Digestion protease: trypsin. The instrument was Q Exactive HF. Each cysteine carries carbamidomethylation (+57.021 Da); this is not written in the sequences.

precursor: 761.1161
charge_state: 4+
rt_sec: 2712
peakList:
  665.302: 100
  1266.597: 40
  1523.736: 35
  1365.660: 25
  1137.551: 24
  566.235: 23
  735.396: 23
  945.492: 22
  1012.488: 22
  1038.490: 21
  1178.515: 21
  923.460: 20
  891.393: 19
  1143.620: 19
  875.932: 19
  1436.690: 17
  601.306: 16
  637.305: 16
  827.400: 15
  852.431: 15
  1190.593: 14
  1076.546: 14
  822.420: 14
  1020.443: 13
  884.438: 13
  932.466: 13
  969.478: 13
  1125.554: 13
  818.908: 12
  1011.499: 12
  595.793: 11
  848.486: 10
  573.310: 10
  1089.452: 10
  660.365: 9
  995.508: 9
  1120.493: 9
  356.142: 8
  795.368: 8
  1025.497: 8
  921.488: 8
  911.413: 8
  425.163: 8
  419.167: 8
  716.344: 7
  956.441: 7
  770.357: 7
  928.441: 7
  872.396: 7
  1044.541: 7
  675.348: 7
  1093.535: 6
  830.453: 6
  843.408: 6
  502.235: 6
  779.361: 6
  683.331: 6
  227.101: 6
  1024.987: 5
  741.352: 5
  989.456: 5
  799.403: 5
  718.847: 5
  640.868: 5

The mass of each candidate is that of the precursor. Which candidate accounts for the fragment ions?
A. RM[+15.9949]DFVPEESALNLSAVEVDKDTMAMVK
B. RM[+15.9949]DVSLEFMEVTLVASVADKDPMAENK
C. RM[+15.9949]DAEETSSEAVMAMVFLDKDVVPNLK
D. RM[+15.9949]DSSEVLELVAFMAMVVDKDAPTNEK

Final answer: A, RM[+15.9949]DFVPEESALNLSAVEVDKDTMAMVK. b and y ions matched to peaks: 20 for A, 3 for B, 1 for C and 1 for D.

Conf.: secure
Fragment ions: 795.368 [y7]; 923.460 [y8]; 1038.490 [y9]; 1137.551 [y10]; 1266.597 [y11]; 1365.660 [y12]; 683.331 [y12++]; 1436.690 [y13]; 718.847 [y13++]; 1523.736 [y14]; 818.908 [y15++]; 875.932 [y16++]; 932.466 [y17++]; 1011.499 [y19++]; 419.167 [b3]; 566.235 [b4]; 665.302 [b5]; 891.393 [b7]; 1020.443 [b8]; 1178.515 [b10]; 502.235 [b4-CH4SO]; 601.306 [b5-CH4SO]; 827.400 [b7-CH4SO]; 956.441 [b8-CH4SO]; 1089.452 [b9-H2O]; 637.305 [a5]; 227.101 [int PE]; 356.142 [int PEE]